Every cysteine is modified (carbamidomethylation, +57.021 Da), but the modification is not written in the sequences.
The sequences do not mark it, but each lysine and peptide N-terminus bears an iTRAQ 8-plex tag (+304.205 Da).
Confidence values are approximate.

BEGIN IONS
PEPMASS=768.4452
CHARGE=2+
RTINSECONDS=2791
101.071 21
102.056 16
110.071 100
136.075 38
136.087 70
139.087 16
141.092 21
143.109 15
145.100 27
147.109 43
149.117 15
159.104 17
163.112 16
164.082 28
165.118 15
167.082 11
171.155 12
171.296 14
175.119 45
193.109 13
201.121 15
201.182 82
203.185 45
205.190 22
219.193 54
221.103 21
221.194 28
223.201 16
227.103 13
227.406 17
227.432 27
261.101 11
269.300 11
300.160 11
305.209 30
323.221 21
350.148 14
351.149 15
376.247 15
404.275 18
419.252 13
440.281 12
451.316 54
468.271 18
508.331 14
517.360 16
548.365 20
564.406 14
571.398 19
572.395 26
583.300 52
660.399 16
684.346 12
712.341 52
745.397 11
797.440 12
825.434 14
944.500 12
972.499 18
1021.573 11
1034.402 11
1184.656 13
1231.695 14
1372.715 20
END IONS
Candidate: YDEIFLK 95%
Theoretical neutral mass: 1534.8857 Da
Error: -6.4 ppm
Matched intensity: 24%
Backbone bonds with an ion: 6 of 6
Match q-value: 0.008
Explained peaks:
102.056 E immonium
136.075 Y immonium
305.209 tag ion
404.275 y4-NH3²⁺
440.281 a1
451.316 y1
468.271 b1
564.406 y2
583.300 b2
684.346 a3
712.341 b3
825.434 b4
944.500 a5
972.499 b5

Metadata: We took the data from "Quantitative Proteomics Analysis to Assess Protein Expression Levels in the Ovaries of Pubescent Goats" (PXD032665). Organism(s): Capra hircus. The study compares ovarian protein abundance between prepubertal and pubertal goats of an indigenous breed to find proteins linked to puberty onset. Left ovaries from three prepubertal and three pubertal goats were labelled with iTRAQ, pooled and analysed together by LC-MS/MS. Conditions of this sample: strain: Anhui white goat; material: ovary; itraq mix: prepubertal and pubertal ovaries. Protease for the digest: trypsin. Which instrument? Q Exactive HF.